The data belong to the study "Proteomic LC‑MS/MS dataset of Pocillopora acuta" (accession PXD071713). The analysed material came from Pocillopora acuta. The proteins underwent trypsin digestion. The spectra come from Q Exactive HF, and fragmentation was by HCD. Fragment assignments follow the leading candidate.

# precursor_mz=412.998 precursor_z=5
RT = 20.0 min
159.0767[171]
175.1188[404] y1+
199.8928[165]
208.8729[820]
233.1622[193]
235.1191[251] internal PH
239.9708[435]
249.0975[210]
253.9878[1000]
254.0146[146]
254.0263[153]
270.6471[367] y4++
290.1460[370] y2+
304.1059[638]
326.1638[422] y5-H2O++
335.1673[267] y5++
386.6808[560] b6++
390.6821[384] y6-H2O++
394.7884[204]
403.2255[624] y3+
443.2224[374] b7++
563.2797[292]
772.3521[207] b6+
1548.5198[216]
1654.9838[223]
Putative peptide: M[Oxidation]RFSPHIYNTEEHIDR
Confidence: fairly high, 90%
Also possible: n/a
Molecular formula: C89H133N27O28S | Bonds covered: 7 of 15 | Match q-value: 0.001